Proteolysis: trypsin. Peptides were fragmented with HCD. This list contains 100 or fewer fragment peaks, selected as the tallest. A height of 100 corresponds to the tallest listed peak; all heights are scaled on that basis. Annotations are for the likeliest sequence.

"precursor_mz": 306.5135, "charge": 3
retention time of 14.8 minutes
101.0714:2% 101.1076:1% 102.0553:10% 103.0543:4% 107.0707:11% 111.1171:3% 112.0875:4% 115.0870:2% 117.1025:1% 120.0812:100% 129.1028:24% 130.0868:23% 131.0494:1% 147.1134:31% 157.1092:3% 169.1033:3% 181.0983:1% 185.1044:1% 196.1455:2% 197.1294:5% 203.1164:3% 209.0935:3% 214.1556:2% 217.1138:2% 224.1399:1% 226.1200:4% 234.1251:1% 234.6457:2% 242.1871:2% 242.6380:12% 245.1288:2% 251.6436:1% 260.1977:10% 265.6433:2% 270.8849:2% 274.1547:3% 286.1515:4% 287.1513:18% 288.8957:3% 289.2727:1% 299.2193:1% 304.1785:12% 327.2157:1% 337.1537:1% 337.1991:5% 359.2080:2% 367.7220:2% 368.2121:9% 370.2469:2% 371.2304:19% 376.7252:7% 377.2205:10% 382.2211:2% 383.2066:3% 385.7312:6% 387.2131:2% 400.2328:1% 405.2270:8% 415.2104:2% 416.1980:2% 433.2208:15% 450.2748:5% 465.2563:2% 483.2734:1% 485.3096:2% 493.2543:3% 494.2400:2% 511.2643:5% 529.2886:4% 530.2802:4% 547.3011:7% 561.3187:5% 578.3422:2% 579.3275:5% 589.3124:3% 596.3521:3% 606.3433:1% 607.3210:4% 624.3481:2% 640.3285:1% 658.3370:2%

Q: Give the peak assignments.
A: 147.1134 y1+; 260.1977 y2+; 485.3096 y4+; 385.7312 y6++; 304.1785 b2+; 433.2208 b3+; 217.1138 b3++; 265.6433 b4++; 658.3370 b5+; 129.1028 y1-H2O+; 130.0868 y1-NH3+; 242.1871 y2-H2O+; 370.2469 y3-H2O+; 371.2304 y3-NH3+; 234.6457 y4-NH3++; 376.7252 y6-H2O++; 377.2205 y6-NH3++; 287.1513 b2-NH3+; 415.2104 b3-H2O+; 416.1980 b3-NH3+; 640.3285 b5-H2O+; 405.2270 a3+; 226.1200 int. PQ; 286.1515 int. RE; 383.2066 int. REP; 511.2643 int. REPQ; 101.0714 immonium Q; 101.1076 immonium K; 102.0553 immonium E; 112.0875 immonium R-NH3; 120.0812 immonium F

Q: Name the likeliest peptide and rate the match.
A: FREPQIK [0.99]